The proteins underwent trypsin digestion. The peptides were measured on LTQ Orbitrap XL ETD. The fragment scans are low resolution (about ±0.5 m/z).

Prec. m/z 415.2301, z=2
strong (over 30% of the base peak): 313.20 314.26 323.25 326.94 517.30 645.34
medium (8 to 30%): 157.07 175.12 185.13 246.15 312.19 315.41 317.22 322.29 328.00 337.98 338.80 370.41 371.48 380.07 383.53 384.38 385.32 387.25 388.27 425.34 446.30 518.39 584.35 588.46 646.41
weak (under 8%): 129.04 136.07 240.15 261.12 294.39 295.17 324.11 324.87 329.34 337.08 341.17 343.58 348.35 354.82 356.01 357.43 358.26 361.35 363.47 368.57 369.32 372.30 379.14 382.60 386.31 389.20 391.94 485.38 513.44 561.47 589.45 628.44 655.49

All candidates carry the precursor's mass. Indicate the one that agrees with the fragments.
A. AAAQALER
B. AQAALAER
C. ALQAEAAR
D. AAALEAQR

C = ALQAEAAR. A count of matched b and y ions gives 3 for A, 4 for B, 14 for C and 4 for D.

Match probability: 99%
Fragment ions: 517.30: y5, 323.25: y6++, 645.34: y6, 313.20: b3, 446.30: y4, 185.13: b2, 384.38: b4, 157.07: a2 or y1-H2O, 317.22: y3, 175.12: y1, 518.39: y5 isotope, 246.15: y2, 584.35: b6, 646.41: y6 isotope, 295.17: b3-H2O, 655.49: b7